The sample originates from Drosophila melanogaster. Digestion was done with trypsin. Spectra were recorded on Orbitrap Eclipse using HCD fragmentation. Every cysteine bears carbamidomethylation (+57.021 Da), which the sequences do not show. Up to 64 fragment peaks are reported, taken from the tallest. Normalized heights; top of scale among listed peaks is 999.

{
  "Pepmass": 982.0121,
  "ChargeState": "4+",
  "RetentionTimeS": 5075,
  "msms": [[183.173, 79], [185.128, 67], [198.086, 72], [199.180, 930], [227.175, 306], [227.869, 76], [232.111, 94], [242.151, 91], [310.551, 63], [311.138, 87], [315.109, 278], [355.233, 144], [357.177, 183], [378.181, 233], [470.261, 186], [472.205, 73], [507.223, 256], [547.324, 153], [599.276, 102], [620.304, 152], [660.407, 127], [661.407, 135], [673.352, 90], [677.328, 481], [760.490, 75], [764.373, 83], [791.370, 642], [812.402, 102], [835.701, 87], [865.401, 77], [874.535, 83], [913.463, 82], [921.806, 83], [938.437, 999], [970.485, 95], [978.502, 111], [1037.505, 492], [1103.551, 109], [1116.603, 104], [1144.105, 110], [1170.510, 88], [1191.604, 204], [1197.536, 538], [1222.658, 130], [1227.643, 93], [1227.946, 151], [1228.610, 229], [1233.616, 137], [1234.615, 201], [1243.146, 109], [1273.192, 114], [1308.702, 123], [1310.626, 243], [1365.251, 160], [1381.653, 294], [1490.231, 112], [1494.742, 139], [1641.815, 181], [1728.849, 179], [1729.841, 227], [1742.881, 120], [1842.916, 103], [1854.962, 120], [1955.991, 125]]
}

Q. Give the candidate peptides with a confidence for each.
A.
  IIQDIDQSQDRNTLTLTLKSFLALCVFNGIECAK, high

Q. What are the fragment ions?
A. 938.437 (y8) | 199.180 (a2) | 791.370 (y7) | 1197.536 (y10) | 1037.505 (y9) | 677.328 (y6) | 227.175 (b2) | 1381.653 (y12) | 507.223 (y4) | 1310.626 (y11) | 378.181 (y3) | 1729.841 (y15 13C) | 470.261 (b4) | 357.177 (IQD internal) | 1641.815 (y14) | 1728.849 (y15) | 620.304 (y5) | 355.233 (b3) | 1494.742 (y13) | 1233.616 (y32(3+)) | 1955.991 (b17) | 1854.962 (b16) | 978.502 (b17(2+)) | 599.276 (y10(2+)) | 812.402 (b14-NH3(2+)) | 242.151 (IQ internal) | 764.373 (b13(2+)) | 913.463 (b8) | 472.205 (QDID internal) | 185.128 (LA internal)

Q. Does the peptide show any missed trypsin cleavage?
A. No cut occurred after R11 and K19, so the count is 2.